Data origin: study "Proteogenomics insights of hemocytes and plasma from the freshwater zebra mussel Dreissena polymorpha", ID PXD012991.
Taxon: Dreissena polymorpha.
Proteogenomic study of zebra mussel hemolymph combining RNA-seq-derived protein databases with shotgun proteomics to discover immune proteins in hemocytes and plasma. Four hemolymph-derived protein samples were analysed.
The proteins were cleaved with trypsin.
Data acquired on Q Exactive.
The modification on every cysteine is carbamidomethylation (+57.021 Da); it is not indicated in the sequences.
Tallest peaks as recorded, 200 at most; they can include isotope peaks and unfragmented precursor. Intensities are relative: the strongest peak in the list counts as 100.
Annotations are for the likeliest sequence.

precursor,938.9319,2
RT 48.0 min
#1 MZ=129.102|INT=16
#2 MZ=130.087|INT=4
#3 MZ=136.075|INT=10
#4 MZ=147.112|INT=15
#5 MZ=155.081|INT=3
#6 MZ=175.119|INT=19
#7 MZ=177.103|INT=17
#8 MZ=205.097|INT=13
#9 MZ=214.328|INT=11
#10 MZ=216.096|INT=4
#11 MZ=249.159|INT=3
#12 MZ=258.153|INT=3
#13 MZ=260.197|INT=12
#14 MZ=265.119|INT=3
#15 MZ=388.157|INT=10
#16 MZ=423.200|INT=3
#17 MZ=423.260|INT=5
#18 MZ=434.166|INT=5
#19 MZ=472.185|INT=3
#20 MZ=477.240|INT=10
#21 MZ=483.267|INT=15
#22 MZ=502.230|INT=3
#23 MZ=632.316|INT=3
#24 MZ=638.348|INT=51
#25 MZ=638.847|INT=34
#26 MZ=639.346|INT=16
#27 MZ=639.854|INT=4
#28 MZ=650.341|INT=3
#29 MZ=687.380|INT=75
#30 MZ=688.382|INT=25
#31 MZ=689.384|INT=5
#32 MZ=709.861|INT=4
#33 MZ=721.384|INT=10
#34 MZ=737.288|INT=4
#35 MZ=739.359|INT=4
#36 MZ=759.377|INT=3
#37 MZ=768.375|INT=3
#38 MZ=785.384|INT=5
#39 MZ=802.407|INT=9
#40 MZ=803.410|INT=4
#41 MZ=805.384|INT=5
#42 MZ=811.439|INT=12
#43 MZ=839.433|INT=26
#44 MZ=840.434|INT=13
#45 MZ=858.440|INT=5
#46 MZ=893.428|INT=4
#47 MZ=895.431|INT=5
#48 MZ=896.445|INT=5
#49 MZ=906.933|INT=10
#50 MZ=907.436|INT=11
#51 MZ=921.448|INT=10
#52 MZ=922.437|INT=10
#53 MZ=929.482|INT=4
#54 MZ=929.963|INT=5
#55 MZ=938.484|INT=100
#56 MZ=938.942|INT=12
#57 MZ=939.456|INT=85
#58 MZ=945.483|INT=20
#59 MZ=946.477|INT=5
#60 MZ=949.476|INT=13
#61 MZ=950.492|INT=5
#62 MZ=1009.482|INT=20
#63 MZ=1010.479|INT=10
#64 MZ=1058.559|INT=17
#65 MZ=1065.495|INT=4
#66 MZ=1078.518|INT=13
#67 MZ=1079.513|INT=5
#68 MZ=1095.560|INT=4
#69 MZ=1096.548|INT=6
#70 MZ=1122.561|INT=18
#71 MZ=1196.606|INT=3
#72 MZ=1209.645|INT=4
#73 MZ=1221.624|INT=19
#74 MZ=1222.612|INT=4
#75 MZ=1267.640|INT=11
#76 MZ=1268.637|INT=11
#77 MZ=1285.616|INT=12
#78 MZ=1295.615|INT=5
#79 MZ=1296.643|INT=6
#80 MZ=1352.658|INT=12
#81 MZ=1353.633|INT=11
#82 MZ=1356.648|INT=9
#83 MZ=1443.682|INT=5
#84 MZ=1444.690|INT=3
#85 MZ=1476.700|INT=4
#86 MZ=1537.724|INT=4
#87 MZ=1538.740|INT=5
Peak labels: 638.348: y5 | 1009.482: y8 | 945.483: y8-CH4SO | 1221.624: y10-CH4SO | 1122.561: y9 | 1058.559: y9-CH4SO | 177.103: a2 | 129.102: y1-H2O | 639.346: y5 M+1 | 147.112: y1 | 205.097: b2 | 260.197: y2 | 1285.616: y10 | 907.436: precursor-CH4SO++ M+1 | 136.075: immonium Y | 906.933: precursor-CH4SO++ | 721.384: y6-CH4SO | 1010.479: y8 M+1 | 922.437: y7 | 1356.648: y11 | 858.440: y7-CH4SO | 434.166: b5 | 785.384: y6 | 1443.682: y12 | 423.260: y3 | 130.087: y1-NH3 | 737.288: b8-H2O | 1444.690: y12 M+1
Proposed sequence: GFGGDSAYLSHM[Oxidation]NTYIK 0.99
Mods: oxidation on M12; Elemental formula: C83H121N21O27S; Calculated monoisotopic mass: 1875.8461 Da; Precursor mass error: +1.6 ppm; Intensity explained: 34%; Backbone bonds with an ion: 12 of 16; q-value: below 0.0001; Species: Dreissena polymorpha; Precursor neutral mass: 1875.849 Da; Residues the ladder does not order: G1-F2, G3-D5, N13-T14